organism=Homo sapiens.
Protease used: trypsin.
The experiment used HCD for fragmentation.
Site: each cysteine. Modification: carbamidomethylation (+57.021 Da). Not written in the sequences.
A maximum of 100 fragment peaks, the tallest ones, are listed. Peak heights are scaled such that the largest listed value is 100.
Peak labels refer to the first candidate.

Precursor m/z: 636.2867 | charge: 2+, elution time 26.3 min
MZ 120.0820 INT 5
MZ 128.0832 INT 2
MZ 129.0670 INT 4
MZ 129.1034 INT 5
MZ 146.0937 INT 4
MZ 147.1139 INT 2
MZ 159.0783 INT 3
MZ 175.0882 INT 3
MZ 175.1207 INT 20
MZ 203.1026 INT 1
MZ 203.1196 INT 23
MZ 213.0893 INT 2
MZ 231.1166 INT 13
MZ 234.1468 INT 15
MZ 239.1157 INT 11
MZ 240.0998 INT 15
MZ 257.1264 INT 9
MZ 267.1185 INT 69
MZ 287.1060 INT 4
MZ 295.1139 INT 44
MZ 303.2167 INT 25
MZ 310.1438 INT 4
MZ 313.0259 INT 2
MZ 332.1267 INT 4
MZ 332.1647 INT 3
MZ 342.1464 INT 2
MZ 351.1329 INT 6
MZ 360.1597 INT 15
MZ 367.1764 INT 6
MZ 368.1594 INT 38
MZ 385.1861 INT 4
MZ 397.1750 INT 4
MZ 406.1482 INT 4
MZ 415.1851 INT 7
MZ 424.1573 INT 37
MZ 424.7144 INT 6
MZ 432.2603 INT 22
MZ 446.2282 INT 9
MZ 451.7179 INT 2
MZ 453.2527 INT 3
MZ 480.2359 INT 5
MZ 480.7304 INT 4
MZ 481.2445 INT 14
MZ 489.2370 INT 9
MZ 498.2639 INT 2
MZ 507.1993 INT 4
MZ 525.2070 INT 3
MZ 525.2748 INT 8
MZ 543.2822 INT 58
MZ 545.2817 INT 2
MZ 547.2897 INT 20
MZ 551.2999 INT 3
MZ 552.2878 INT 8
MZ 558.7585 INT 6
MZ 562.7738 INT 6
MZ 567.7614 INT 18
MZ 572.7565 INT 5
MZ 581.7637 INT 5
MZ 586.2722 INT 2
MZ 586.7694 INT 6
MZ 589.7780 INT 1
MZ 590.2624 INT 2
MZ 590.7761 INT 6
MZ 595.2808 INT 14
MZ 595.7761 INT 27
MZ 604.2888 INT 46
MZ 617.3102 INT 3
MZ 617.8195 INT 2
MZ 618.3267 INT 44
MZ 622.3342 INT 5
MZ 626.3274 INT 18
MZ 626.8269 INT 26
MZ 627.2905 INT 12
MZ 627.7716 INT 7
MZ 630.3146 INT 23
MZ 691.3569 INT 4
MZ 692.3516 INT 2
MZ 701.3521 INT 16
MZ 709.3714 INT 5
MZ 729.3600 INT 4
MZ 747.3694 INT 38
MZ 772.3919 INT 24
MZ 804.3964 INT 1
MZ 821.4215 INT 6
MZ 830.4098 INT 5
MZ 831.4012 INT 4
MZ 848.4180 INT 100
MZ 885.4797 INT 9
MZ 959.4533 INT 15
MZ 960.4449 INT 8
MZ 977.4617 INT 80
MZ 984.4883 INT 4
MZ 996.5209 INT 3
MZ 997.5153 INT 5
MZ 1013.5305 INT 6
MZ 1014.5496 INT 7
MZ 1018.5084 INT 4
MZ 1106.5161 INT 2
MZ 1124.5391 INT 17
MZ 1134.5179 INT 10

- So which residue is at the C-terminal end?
  R = arginine.

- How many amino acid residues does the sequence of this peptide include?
  Its length is 10 residues.

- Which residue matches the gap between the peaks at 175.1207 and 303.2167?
  The peaks are 128.0960 apart, matching lysine (K) with residue mass 128.0950.

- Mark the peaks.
  848.4180 y7 | 977.4617 y8 | 267.1185 a2 | 604.2888 parent-CH4SO++ | 618.3267 y5 | 295.1139 b2 | 747.3694 y6 | 424.1573 b3 | 303.2167 y2 | 432.2603 y3 | 175.1207 y1 | 547.2897 y4 | 1124.5391 y9 | 959.4533 y8-H2O | 360.1597 b3-CH4SO | 231.1166 b2-CH4SO | 489.2370 y8++ | 960.4449 y8-NH3 | 627.7716 parent-NH3++ | 424.7144 y7++ | 562.7738 y9++ | 120.0820 imm(F) | 830.4098 y7-H2O | 406.1482 b3-H2O | 729.3600 y6-H2O | 507.1993 b4-H2O | 831.4012 y7-NH3 | 525.2070 b4 | 1106.5161 y9-H2O

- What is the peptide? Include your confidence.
  M[+15.9949]FETEADEKR
Match confidence: 99%
Lower-ranked matches: n/a

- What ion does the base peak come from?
  The peak at m/z 848.4180 is the ion y7, which here means the last 7 residues (TEADEKR), charge 1+.

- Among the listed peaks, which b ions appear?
  b2, b3 and b4.

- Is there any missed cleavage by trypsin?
  Yes, 1; the enzyme did not cut after K9.